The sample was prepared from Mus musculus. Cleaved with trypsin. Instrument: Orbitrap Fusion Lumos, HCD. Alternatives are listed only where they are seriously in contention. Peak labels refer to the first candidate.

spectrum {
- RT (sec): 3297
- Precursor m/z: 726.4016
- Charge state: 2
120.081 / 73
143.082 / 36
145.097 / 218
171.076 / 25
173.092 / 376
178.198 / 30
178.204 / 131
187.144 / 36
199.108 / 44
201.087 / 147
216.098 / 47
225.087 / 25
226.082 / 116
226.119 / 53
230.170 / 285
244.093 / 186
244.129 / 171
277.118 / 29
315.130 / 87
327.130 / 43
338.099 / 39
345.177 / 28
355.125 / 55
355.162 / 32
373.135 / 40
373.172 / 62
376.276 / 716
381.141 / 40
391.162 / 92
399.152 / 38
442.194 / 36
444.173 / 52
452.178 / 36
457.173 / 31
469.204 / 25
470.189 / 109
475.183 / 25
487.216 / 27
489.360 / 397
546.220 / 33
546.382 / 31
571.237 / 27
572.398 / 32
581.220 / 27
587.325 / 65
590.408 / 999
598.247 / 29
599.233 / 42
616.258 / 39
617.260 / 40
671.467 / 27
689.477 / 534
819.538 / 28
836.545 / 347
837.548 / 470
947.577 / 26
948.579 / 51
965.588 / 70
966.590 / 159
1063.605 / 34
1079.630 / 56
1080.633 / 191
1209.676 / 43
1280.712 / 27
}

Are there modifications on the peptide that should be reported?
Yes. Modification entry: a TMT 6/10/11-plex tag on K11.

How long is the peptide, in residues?
11 residues.

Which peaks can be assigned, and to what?
m/z 376.28: y(1)
m/z 489.36: y(2)
m/z 590.41: y(3)
m/z 689.48: y(4)
m/z 836.55: y(5)
m/z 965.59: y(6)
m/z 1079.63: y(7)
m/z 173.09: b(2)
m/z 244.13: b(3)
m/z 373.17: b(4)
m/z 487.22: b(5)
m/z 616.26: b(6)
m/z 572.40: y(3)-H2O
m/z 671.47: y(4)-H2O
m/z 947.58: y(6)-H2O
m/z 226.12: b(3)-H2O
m/z 355.16: b(4)-H2O
m/z 469.20: b(5)-H2O
m/z 470.19: b(5)-NH3
m/z 598.25: b(6)-H2O
m/z 599.23: b(6)-NH3
m/z 145.10: a(2)
m/z 345.18: a(4)
m/z 143.08: int AA
m/z 201.09: int AE
m/z 216.10: int EN-CO
m/z 226.08: int EN-H2O
m/z 244.09: int EN
m/z 277.12: int EF
m/z 315.13: int AEN
m/z 355.13: int ENE-H2O
m/z 373.14: int ENE
m/z 391.16: int NEF
m/z 444.17: int AENE
m/z 120.08: imm(F)
m/z 230.17: intact tag

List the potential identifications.
TAAENEFVTLK(tmt) (confidence 99%)

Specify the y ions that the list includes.
y1, y2, y3, y4, y5, y6 and y7.